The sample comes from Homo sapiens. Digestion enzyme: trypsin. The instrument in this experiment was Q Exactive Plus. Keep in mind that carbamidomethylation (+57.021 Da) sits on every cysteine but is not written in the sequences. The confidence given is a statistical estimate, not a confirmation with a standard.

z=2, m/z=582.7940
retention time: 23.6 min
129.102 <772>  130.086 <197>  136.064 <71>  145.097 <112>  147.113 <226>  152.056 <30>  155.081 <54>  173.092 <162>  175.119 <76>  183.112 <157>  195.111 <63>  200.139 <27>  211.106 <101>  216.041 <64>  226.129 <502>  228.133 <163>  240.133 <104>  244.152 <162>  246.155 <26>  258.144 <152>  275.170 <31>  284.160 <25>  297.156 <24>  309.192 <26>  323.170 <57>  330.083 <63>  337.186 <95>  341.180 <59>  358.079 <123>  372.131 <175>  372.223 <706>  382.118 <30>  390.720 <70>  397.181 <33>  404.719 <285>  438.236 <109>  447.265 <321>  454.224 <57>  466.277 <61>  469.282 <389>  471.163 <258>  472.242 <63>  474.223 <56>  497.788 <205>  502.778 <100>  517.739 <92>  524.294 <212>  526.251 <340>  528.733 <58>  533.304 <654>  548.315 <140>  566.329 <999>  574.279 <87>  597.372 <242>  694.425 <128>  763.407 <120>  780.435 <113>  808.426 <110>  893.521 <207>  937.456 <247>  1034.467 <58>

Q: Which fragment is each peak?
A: 129.102 [y1-H2O]; 130.086 [y1-NH3]; 147.113 [y1]; 195.111 [PP internal]; 200.139 [a2]; 211.106 [b2-NH3]; 216.041 [Y(ph) immonium]; 228.133 [b2]; 258.144 [y2-NH3]; 275.170 [y2]; 323.170 [PPQ internal]; 330.083 [NY(ph)-CO internal]; 358.079 [NY(ph) internal]; 372.131 [Y(ph)K internal]; 372.223 [y3]; 397.181 [b6++]; 469.282 [y4]; 471.163 [b3]; 517.739 [y8-NH3++]; 526.251 [y8++]; 566.329 [y5]; 574.279 [precursor-NH3++]; 694.425 [y6]; 937.456 [y7]; 1034.467 [y8-NH3]

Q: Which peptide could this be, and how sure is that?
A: LNY(ph)KPPPQK (prob. 99%)

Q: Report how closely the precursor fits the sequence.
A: Taking 582.7943 as the calculated m/z, the error equals -0.5 ppm.

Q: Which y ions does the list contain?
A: y1, y2, y3, y4, y5, y6, y7 and y8.

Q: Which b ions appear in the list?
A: b2, b3 and b6.